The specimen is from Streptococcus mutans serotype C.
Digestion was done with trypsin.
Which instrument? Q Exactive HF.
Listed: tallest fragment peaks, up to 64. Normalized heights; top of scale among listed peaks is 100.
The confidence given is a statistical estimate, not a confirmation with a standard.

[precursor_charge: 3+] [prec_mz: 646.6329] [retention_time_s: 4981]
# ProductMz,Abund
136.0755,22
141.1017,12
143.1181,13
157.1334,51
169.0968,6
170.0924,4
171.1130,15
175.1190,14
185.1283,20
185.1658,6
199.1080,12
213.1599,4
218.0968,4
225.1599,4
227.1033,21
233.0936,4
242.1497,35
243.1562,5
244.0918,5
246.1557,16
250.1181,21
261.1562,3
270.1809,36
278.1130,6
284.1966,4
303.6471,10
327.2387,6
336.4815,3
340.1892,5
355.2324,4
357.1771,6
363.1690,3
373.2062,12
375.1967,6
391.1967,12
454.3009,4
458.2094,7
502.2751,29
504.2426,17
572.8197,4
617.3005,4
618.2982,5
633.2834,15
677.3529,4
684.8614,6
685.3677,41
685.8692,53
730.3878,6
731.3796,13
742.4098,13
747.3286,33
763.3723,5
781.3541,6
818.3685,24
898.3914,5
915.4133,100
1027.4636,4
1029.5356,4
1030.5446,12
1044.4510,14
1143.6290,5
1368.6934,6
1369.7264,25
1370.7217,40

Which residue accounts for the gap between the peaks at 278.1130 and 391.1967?
A residue mass of 113.0841, that of leucine or isoleucine (L/I), matches the observed gap of 113.0837.

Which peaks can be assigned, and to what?
y1 +R = 175.12, y2 +A = 246.16, y3 +E = 375.20, y4 +E = 504.24, y5 +E = 633.28, y6 +N = 747.33, y7 +A = 818.37, y8 +P = 915.41, y8(2+) = 458.21, y9 +E = 1044.45, b2 +NY = 278.11, b3 +L = 391.20, b7 = 781.35, y8-NH3 = 898.39, a2 = 250.12, int. GAD = 244.09, int. LEP = 340.19, int. LGAD = 357.18, immonium Y = 136.08

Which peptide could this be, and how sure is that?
{"NYLGADFLEPANEEEAR": 0.99}
Likely interfering peptide: AIGLVIPELNGKLDGAAQR/3 at m/z 645.71, with b2 = 185.13, b3 = 242.15, b4 = 355.23, b5 = 454.30, y5 = 502.28, y6 = 617.30, y7 = 730.39, y10 = 1029.54